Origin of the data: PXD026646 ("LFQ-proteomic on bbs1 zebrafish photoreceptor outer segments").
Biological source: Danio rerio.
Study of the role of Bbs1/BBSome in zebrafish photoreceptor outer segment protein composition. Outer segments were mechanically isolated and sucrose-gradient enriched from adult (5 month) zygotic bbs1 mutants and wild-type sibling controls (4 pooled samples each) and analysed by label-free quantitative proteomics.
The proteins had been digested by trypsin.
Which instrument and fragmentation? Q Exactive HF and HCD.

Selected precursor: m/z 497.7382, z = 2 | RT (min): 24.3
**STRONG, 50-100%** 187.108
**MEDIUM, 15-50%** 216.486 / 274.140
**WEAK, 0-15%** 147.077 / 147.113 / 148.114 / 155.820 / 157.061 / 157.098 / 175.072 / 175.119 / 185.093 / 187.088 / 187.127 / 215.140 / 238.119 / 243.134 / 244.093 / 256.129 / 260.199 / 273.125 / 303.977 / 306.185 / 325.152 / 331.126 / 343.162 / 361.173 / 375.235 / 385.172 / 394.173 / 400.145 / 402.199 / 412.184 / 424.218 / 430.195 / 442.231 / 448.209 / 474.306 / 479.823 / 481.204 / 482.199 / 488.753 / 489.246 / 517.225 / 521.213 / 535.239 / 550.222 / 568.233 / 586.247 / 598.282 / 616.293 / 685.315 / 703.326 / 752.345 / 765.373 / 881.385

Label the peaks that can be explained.
147.077 [a2+] | 157.061 [b2-H2O+] | 157.098 [internal SP-CO] | 175.072 [b2+] | 185.093 [internal SP] | 187.108 [y2+] | 256.129 [b3-H2O+] | 274.140 [b3+] | 343.162 [b4-H2O+] | 361.173 [b4+] | 430.195 [b5-H2O+] | 442.231 [y5-H2O+] | 448.209 [b5+] | 517.225 [b6-H2O+] | 535.239 [b6+] | 616.293 [y7-H2O+] | 703.326 [b8-H2O+]

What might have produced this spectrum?
SSVSSSSVSPA
Match confidence: 99%
Close rivals: n/a

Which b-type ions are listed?
b2, b3, b4, b5 and b6.